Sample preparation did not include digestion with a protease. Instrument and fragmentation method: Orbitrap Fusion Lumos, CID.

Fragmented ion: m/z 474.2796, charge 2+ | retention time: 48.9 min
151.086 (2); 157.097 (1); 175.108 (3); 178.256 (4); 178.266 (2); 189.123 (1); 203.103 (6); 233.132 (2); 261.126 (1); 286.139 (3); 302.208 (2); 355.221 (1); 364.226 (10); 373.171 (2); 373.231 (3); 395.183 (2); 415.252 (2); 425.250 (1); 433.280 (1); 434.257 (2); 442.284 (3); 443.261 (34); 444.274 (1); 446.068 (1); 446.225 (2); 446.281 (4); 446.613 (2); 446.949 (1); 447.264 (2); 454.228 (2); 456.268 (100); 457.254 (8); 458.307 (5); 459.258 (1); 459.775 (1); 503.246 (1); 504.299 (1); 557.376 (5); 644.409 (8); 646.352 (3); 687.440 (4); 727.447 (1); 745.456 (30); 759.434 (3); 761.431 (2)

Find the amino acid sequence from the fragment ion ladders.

A neutral mass of 946.545 Da follows from the precursor at m/z 474.2796 with charge 2+.

y series read C-terminus first; origin at water plus a proton (19.018):
y2 189.123: +170.105 = a gap (could be A + V, or G + L/I, in either order)
y3 302.208: +113.085 = L/I
y4 458.307: +156.099 = R
y5 557.376: +99.069 = V
y6 644.409: +87.033 = S
y7 745.456: +101.047 = T
Last y ion to MH+: 202.10 = a gap (could be A + M, or C + V, or T + T, in either order)

Series: b; read from: N-terminus; start: a proton (1.007):
b2 203.103: +202.096 = a gap (could be A + M, or C + V, or T + T, in either order)
b? 646.352: +443.249 = unidentified residues
b? 759.434: +113.082 = L/I
From the end of the b ladder to the whole peptide (MH+, less water): 170.11 = a gap (could be A + V, or G + L/I, in either order)

These singly charged ions give only part of the sequence: <202.096>TSVRL<170.105>. L stands for leucine or isoleucine, which have the same mass.

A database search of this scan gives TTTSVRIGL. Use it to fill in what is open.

TT weighs 202.095, for the gap of 202.096.
GL weighs 170.106, for the gap of 170.105.
The whole peptide comes to 946.545 Da, against 946.545 measured.

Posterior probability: 0.99
Peaks accounted for: 175.108 a2 | 189.123 y2 | 203.103 b2 | 286.139 b3-H2O | 302.208 y3 | 364.226 y7-H2O^2 | 373.171 b4-H2O | 373.231 y7^2 | 458.307 y4 | 557.376 y5 | 644.409 y6 | 646.352 b6 | 727.447 y7-H2O | 745.456 y7 | 759.434 b7